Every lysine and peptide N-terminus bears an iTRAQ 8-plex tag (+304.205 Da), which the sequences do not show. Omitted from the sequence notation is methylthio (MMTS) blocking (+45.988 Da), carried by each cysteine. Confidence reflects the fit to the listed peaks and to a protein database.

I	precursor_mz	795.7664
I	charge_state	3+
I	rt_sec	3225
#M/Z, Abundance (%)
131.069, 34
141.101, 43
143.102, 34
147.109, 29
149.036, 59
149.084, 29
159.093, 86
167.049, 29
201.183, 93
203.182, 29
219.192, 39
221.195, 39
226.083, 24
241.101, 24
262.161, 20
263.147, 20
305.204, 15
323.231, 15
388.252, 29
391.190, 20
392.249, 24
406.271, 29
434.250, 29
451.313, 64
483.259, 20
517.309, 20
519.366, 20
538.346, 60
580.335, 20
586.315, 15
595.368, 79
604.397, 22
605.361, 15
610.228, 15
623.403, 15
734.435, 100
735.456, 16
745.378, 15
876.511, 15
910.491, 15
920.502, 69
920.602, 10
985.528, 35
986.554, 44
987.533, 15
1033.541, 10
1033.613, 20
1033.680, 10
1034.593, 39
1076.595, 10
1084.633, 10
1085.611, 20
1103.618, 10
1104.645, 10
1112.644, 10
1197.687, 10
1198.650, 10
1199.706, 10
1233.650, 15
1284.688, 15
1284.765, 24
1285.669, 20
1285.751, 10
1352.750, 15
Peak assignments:
m/z 159.093: imm(W)
m/z 451.313: y1
m/z 538.346: y2
m/z 595.368: y3
m/z 734.435: b4
m/z 920.502: b5
m/z 1033.613: b6
m/z 1104.645: b7
m/z 1233.650: b8
ID: TLSQWIAENQDSLGSK (0.90)
PTMs: only the fixed ones; Monoisotopic mass: 2384.2797 Da; Explained intensity: 28%; Backbone bonds with an ion: 8 of 15; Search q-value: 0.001; Protein: Mannose-6-phosphate isomerase (MPI, P34949); Observed mass: 2384.277 Da

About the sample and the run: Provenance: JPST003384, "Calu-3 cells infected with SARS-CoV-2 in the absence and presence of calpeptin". The biological source of the sample is Homo sapiens. Conditions of this sample: strain: Calu-3; material: cells. Proteolysis was carried out with trypsin. These spectra were measured on TripleTOF 5600.